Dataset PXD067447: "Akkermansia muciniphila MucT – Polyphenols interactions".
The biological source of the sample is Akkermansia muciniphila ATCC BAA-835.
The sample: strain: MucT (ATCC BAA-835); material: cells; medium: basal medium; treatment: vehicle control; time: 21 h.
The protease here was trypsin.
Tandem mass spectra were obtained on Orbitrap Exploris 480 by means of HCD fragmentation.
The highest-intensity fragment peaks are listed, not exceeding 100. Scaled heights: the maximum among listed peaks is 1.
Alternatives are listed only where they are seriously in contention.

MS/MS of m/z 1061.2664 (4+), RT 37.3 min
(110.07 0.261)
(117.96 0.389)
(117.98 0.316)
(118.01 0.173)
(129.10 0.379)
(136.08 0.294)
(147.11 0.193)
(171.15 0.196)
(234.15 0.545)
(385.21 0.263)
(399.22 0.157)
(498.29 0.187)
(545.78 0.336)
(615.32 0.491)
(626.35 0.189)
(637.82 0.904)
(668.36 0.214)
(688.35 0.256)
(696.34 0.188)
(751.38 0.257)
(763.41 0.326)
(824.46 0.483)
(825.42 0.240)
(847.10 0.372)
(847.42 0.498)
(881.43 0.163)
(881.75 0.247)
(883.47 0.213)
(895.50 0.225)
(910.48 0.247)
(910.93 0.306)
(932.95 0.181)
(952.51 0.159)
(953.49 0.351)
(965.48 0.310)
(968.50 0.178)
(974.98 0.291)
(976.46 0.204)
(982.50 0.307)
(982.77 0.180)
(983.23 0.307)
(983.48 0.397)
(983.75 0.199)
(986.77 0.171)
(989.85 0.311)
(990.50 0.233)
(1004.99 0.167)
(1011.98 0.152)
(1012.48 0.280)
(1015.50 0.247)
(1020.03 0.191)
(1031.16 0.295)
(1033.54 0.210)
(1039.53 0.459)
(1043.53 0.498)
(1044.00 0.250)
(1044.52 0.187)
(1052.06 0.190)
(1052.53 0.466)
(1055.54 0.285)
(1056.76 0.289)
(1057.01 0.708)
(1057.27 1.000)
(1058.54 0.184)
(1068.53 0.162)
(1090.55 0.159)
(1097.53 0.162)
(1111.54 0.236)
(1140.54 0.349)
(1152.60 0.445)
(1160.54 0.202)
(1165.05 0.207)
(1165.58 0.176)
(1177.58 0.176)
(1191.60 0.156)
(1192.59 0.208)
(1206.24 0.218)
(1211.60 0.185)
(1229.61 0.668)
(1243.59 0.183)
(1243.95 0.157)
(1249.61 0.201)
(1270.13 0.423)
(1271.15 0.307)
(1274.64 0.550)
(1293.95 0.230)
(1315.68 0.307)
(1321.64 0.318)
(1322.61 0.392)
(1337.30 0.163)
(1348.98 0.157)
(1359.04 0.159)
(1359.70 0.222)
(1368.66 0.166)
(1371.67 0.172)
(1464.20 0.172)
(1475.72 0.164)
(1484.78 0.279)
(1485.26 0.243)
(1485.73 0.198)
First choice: VVDALQHFELYGEVCPLGWHKGDAAMTPSHEGVASYLSK, 0.99
Modifications: none
Elemental formula: C191H285N49O57S2
Calculated monoisotopic mass: 4241.0350 Da
Precursor error: +0.3 ppm
Share of listed intensity explained: 49%
Protein match: Alkyl hydroperoxide reductase/ Thiol specific antioxidant/ Mal allergen (Amuc_1321, B2UKM2)
Location: 169-207
Observed mass: 4241.036 Da
Annotation: y1 = 147.11, y2 = 234.15, y6 = 668.36, y8 = 824.46, y9 = 953.49, y10 = 1090.55, y10²⁺ = 545.78, y11 = 1177.58, y12 = 1274.64, y12²⁺ = 637.82, y13²⁺ = 688.35, y18²⁺ = 910.93, y19²⁺ = 974.98, y22²⁺ = 1165.05, y24²⁺ = 1270.13, y24³⁺ = 847.10, y25²⁺ = 1321.64, y25³⁺ = 881.43, y28²⁺ = 1464.20, y28³⁺ = 976.46, y30³⁺ = 1068.53, y31³⁺ = 1111.54, y32³⁺ = 1160.54, y33³⁺ = 1206.24, b4 = 385.21, b5 = 498.29, b6 = 626.35, b7 = 763.41, b8 = 910.48, b9 = 1039.53, b10 = 1152.60, b11 = 1315.68, b13²⁺ = 751.38, b21²⁺ = 1211.60, b25²⁺ = 1368.66, y1-H2O = 129.10, b27-H2O²⁺ = 1475.72, a2 = 171.15, precursor-H2O⁴⁺ = 1056.76, precursor-NH3⁴⁺ = 1057.01, int VDAL = 399.22, imm. H = 110.07, imm. Y = 136.08, precursor-NH3⁴⁺ isotope = 1057.27